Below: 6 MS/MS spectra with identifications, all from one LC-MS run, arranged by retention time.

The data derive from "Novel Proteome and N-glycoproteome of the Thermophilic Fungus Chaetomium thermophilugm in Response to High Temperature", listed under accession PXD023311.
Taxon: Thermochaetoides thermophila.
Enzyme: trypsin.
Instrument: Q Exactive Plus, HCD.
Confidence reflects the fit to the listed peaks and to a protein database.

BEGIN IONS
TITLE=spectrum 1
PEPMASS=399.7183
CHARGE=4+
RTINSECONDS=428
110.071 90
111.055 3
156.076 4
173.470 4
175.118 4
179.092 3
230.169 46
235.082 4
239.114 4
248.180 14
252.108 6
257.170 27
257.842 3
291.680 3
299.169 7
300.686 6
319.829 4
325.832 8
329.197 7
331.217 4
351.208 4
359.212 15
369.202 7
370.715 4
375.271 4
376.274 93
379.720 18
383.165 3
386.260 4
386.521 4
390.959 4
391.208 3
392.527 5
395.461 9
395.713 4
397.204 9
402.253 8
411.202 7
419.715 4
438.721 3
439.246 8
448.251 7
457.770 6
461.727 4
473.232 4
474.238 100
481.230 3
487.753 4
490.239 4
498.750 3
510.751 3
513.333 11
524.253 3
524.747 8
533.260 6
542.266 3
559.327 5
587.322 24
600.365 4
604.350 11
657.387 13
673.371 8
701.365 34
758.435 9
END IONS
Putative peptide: (tmt)-EDLNHTGSHK(tmt) [very strong, 99%]
PTMs: a TMT 6/10/11-plex tag on the N-terminus and a TMT 6/10/11-plex tag on K10; Calculated mass: 1594.8469 Da; Bonds covered: 9 of 9; Source protein: Tryptophan synthase (CTHT_0000630, G0RYU7); Location: 379-388; Stretches of unproven order: none
Fragment ions:
| m/z | ion |
|---|---|
| 110.071 | immonium H |
| 230.169 | whole tag |
| 239.114 | internal HT |
| 252.108 | internal NH |
| 257.170 | y2++ |
| 291.680 | y3-H2O++ |
| 299.169 | y6+++ |
| 300.686 | y3++ |
| 329.197 | y4++ |
| 331.217 | a1+ |
| 359.212 | b1+ |
| 370.715 | y5-H2O++ |
| 376.274 | y1+ |
| 379.720 | y5++ |
| 383.165 | internal HTGS |
| 395.461 | precursor-NH3++++ |
| 395.713 | precursor-NH3++++ M+1 |
| 411.202 | b5-NH3++ |
| 419.715 | b5++ |
| 439.246 | y6-H2O++ |
| 448.251 | y6++ |
| 461.727 | b6-NH3++ |
| 474.238 | b2+ |
| 490.239 | b7-NH3++ |
| 498.750 | b7++ |
| 513.333 | y2+ |
| 533.260 | b8-H2O++ |
| 542.266 | b8++ |
| 559.327 | a3+ |
| 587.322 | b3+ |
| 600.365 | y3+ |
| 657.387 | y4+ |
| 673.371 | a4+ |
| 701.365 | b4+ |
| 758.435 | y5+ |

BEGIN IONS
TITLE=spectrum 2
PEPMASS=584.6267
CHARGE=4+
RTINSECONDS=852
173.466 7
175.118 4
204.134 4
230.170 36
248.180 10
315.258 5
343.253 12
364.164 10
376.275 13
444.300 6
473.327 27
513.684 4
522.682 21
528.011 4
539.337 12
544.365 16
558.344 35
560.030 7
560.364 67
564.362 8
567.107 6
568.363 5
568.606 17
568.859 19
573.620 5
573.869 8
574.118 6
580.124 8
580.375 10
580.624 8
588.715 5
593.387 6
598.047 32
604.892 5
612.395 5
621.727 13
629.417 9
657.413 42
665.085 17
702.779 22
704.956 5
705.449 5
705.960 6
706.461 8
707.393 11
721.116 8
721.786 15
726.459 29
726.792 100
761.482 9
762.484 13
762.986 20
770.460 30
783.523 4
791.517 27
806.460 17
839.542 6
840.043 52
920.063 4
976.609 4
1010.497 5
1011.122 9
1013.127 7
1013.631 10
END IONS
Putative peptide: (tmt)-LTNVPPK(tmt)K(tmt)PEAPK(tmt) [very strong, 99%]
PTMs: a TMT 6/10/11-plex tag on the N-terminus, a TMT 6/10/11-plex tag on K7, a TMT 6/10/11-plex tag on K8 and a TMT 6/10/11-plex tag on K13; Calculated mass: 2334.4810 Da; Bonds covered: 10 of 12; Source protein: Elongation factor 1-gamma-like protein (CTHT_0067860, G0SGX0); Location: 213-225; Stretches of unproven order: P6-K7, P9-E10
Fragment ions:
| m/z | ion |
|---|---|
| 230.170 | whole tag |
| 315.258 | a1+ |
| 343.253 | b1+ |
| 376.275 | y1+ |
| 444.300 | b2+ |
| 473.327 | y2+ |
| 522.682 | b8+++ |
| 528.011 | y8+++ |
| 544.365 | y3+ |
| 558.344 | b3+ |
| 560.364 | y9+++ |
| 564.362 | y6++ |
| 580.124 | precursor-H2O++++ |
| 580.375 | precursor-NH3++++ |
| 580.624 | precursor-NH3++++ M+1 |
| 593.387 | y10+++ |
| 598.047 | b10+++ |
| 604.892 | b7++ |
| 621.727 | b11+++ |
| 629.417 | a4+ |
| 657.413 | b4+ |
| 665.085 | y12+++ |
| 770.460 | y5+ |
| 783.523 | b8++ |
| 791.517 | y8++ |
| 840.043 | y9++ |

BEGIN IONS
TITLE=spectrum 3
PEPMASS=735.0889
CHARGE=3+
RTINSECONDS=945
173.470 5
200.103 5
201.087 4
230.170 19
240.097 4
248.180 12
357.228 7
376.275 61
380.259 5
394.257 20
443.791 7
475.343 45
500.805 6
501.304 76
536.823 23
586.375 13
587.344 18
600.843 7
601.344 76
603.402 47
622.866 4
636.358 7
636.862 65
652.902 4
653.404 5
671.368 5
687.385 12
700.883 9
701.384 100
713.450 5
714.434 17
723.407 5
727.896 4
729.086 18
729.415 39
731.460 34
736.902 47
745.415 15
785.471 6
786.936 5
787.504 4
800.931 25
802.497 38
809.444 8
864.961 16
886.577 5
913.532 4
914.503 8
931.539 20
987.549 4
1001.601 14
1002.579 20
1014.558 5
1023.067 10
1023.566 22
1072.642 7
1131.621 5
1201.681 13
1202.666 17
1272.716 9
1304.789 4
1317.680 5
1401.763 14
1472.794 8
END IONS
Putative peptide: (tmt)-K(tmt)AEVDAEAEAQQVK(tmt) [very strong, 99%]
PTMs: a TMT 6/10/11-plex tag on the N-terminus, a TMT 6/10/11-plex tag on K1 and a TMT 6/10/11-plex tag on K14; Calculated mass: 2202.2464 Da; Bonds covered: 11 of 13; Source protein: DNA damage-binding protein CMR1 (CTHT_0049270, G0SB86); Location: 87-100; Stretches of unproven order: K1-E3
Fragment ions:
| m/z | ion |
|---|---|
| 200.103 | internal AQ |
| 201.087 | internal AE |
| 230.170 | whole tag |
| 376.275 | y1+ |
| 394.257 | b3++ |
| 443.791 | b4++ |
| 475.343 | y2+ |
| 501.304 | b5++ |
| 536.823 | b6++ |
| 586.375 | y3-NH3+ |
| 601.344 | b7++ |
| 603.402 | y3+ |
| 636.862 | b8++ |
| 701.384 | b9++ |
| 713.450 | y4-H2O+ |
| 714.434 | y4-NH3+ |
| 727.896 | b10-H2O++ |
| 729.086 | precursor-H2O+++ |
| 729.415 | precursor-NH3+++ |
| 731.460 | y4+ |
| 736.902 | b10++ |
| 785.471 | y5-NH3+ |
| 787.504 | b3+ |
| 800.931 | b11++ |
| 802.497 | y5+ |
| 864.961 | b12++ |
| 886.577 | b4+ |
| 913.532 | y6-H2O+ |
| 914.503 | b13++ |
| 931.539 | y6+ |
| 1001.601 | b5+ |
| 1002.579 | y7+ |
| 1072.642 | b6+ |
| 1131.621 | y8+ |
| 1201.681 | b7+ |
| 1202.666 | y9+ |
| 1272.716 | b8+ |
| 1317.680 | y10+ |
| 1401.763 | b9+ |
| 1472.794 | b10+ |

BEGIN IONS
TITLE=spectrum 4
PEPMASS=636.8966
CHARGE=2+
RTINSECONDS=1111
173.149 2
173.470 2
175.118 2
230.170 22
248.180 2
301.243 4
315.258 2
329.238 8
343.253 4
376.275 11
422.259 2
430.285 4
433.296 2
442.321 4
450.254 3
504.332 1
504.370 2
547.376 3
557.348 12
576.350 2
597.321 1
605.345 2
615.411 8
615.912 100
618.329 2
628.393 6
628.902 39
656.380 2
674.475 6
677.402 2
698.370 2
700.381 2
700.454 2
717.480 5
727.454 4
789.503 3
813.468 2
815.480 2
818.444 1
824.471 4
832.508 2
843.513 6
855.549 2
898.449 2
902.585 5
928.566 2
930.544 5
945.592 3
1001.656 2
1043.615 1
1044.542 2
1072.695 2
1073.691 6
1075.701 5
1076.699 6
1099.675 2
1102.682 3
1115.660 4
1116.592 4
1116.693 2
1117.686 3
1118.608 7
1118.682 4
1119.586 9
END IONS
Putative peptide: (tmt)-LSPELQK(tmt) [strong, 90%]
PTMs: a TMT 6/10/11-plex tag on the N-terminus and a TMT 6/10/11-plex tag on K7; Calculated mass: 1271.7855 Da; Bonds covered: 5 of 6; Source protein: Mediator complex subunit 15 KIX domain-containing protein (CTHT_0070460, G0SHL5); Location: 1022-1028; Stretches of unproven order: P3-E4
Fragment ions:
| m/z | ion |
|---|---|
| 230.170 | whole tag |
| 315.258 | a1+ |
| 343.253 | b1+ |
| 376.275 | y1+ |
| 422.259 | y5++ |
| 430.285 | b2+ |
| 504.332 | y2+ |
| 656.380 | b4+ |
| 843.513 | y5+ |
| 930.544 | y6+ |

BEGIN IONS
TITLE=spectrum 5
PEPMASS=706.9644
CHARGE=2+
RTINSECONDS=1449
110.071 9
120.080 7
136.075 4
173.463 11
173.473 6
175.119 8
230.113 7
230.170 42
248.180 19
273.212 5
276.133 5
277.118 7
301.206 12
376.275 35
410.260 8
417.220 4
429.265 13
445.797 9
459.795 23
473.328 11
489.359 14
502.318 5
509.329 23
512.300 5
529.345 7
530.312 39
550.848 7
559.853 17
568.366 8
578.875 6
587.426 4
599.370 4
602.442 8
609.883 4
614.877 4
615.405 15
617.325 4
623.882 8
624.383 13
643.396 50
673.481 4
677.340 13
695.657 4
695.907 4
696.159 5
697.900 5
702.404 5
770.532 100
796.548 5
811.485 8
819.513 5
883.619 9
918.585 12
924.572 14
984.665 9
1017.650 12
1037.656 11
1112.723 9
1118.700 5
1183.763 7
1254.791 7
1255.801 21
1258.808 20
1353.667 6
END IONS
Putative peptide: (tmt)-AQTIPALIK(tmt) [very strong, 99%]
PTMs: a TMT 6/10/11-plex tag on the N-terminus and a TMT 6/10/11-plex tag on K9; Calculated mass: 1411.9168 Da; Bonds covered: 8 of 8; Source protein: Actin-related protein 4 (CTHT_0055020, G0SBW4); Location: 362-370; Stretches of unproven order: none
Fragment ions:
| m/z | ion |
|---|---|
| 230.113 | internal QT |
| 230.170 | whole tag |
| 273.212 | a1+ |
| 301.206 | b1+ |
| 376.275 | y1+ |
| 429.265 | b2+ |
| 489.359 | y2+ |
| 502.318 | a3+ |
| 512.300 | b3-H2O+ |
| 530.312 | b3+ |
| 602.442 | y3+ |
| 615.405 | a4+ |
| 643.396 | b4+ |
| 673.481 | y4+ |
| 770.532 | y5+ |
| 811.485 | b6+ |
| 883.619 | y6+ |
| 924.572 | b7+ |
| 984.665 | y7+ |
| 1037.656 | b8+ |
| 1112.723 | y8+ |

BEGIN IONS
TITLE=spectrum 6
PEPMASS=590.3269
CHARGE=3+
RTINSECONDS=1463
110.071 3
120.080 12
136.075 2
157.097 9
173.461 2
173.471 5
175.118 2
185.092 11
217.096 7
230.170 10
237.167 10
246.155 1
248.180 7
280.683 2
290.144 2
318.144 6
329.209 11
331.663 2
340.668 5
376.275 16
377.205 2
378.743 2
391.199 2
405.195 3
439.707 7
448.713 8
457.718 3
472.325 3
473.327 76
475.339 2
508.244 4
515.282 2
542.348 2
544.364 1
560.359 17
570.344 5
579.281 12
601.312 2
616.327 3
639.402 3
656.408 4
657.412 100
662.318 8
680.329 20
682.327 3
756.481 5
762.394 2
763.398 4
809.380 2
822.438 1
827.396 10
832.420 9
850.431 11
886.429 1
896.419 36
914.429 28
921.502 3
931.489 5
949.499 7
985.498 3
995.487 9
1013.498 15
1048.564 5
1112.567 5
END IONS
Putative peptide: (tmt)-M(ox)MATFSVVPSPK(tmt) [strong, 85%] / (tmt)-MM(ox)ATFSVVPSPK(tmt) [very weak, 10%]
PTMs: a TMT 6/10/11-plex tag on the N-terminus, oxidation on M1 and a TMT 6/10/11-plex tag on K12; Calculated mass: 1767.9669 Da; Bonds covered: 11 of 11; Source protein: Tubulin beta chain (CTHT_0041050, G0SA54); Location: 163-174; Stretches of unproven order: none
Fragment ions (best match):
| m/z | ion |
|---|---|
| 120.080 | immonium F |
| 157.097 | internal PS-CO |
| 185.092 | internal PS |
| 230.170 | whole tag |
| 237.167 | y2++ |
| 280.683 | y3++ |
| 329.209 | y4++ |
| 376.275 | y1+ |
| 377.205 | b1+ |
| 378.743 | y5++ |
| 473.327 | y2+ |
| 508.244 | b2+ |
| 515.282 | b3-CH4SO+ |
| 542.348 | y3-H2O+ |
| 560.359 | y3+ |
| 579.281 | b3+ |
| 616.327 | b4-CH4SO+ |
| 639.402 | y4-H2O+ |
| 657.412 | y4+ |
| 662.318 | b4-H2O+ |
| 680.329 | b4+ |
| 756.481 | y5+ |
| 763.398 | b5-CH4SO+ |
| 809.380 | b5-H2O+ |
| 827.396 | b5+ |
| 850.431 | b6-CH4SO+ |
| 886.429 | a6+ |
| 896.419 | b6-H2O+ |
| 914.429 | b6+ |
| 949.499 | b7-CH4SO+ |
| 985.498 | a7+ |
| 995.487 | b7-H2O+ |
| 1013.498 | b7+ |
| 1048.564 | b8-CH4SO+ |
| 1112.567 | b8+ |